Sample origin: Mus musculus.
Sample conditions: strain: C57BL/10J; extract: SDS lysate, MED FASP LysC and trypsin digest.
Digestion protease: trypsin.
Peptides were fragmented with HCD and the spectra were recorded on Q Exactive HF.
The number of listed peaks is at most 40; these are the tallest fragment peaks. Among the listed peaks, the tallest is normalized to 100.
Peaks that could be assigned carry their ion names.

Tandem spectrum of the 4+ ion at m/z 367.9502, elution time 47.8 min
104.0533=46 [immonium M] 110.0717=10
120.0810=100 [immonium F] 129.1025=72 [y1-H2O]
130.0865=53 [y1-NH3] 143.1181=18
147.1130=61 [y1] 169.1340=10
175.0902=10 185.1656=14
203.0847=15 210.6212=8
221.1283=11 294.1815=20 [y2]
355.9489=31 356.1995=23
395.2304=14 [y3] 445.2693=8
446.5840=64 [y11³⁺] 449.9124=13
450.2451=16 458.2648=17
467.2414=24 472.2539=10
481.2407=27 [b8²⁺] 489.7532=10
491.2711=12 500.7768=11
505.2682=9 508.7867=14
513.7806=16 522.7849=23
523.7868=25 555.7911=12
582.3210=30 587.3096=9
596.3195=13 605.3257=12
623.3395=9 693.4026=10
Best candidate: MLREMRGSITFK
Certainty: good
Modifications: none; Calculated mass: 1467.7690 Da; Precursor error: +1.8 ppm; Share of listed intensity explained: 50%; Bonds covered: 5 of 11; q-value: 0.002; From protein: Peripheral plasma membrane protein CASK (Cask, O70589); Organism: Mus musculus; Precursor neutral mass: 1467.772 Da; Residues whose order the peaks leave open: L2-S8